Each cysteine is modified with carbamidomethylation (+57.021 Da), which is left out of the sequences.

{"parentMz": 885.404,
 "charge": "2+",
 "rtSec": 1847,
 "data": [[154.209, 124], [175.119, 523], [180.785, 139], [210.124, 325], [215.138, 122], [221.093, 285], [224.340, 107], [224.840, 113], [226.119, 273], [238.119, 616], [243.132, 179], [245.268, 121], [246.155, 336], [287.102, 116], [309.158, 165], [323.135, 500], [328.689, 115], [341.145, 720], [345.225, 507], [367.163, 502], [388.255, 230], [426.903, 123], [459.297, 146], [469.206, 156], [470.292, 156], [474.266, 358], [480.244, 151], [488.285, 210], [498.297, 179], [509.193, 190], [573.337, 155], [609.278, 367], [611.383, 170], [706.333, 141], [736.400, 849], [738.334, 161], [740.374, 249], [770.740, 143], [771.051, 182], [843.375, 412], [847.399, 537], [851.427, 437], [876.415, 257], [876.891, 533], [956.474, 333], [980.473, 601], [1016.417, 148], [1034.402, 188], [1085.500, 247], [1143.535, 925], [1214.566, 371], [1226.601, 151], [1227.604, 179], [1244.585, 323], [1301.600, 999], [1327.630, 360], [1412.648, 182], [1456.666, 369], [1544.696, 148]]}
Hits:
1. N(-17.03)KDQGTYEDYVEGLR: 70%
Neutral mass: 1768.793 Da
Assigned peaks:
175.119,y1
226.119,b2
323.135,b3-H2O
341.145,b3
345.225,y3
469.206,b4
474.266,y4
573.337,y5
706.333,y12-H2O++
736.400,y6
851.427,y7
876.891,p-NH3++
980.473,y8
1034.402,b9
1143.535,y9
1244.585,y10
1301.600,y11
1412.648,y12-NH3
1544.696,y13

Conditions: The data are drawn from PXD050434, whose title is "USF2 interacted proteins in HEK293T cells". Source organism: Homo sapiens. The sample: strain: HEK293T; material: cells; genotype: overexpression of GFP-USF2; treatment: GFP-Trap pull-down (bait GFP-USF2); extract: GFP-Trap eluate. The proteins had been digested by trypsin. Which instrument and fragmentation? Orbitrap Exploris 240 and HCD.